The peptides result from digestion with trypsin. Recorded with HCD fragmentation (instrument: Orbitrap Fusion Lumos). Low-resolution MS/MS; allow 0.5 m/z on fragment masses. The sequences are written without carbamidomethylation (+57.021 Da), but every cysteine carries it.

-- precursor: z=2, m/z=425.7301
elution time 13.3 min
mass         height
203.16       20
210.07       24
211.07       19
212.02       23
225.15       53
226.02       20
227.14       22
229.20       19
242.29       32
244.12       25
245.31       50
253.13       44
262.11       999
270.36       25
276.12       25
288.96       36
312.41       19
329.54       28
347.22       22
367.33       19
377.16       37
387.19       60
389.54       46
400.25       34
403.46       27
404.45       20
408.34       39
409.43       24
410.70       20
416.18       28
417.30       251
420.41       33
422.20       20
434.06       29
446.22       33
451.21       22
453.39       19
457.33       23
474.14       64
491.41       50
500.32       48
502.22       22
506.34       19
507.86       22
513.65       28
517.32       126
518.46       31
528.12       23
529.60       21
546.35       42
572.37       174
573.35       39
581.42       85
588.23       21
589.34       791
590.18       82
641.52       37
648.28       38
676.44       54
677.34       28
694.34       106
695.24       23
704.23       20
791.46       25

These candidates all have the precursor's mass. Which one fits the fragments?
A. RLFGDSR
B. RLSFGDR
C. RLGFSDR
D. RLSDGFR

A. How many b and y ions match? 11 for A, 6 for B, 7 for C and 6 for D.

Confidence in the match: high
Fragment annotation: 242.29: a2; 244.12: y2-H2O; 253.13: b2-NH3; 262.11: y2; 377.16: y3; 400.25: b3-NH3; 416.18: y4-H2O; 417.30: b3; 457.33: b4-NH3; 572.37: b5-NH3; 573.35: b5-NH3 M+1; 581.42: y5; 589.34: b5; 590.18: b5 M+1; 694.34: y6; 695.24: y6 M+1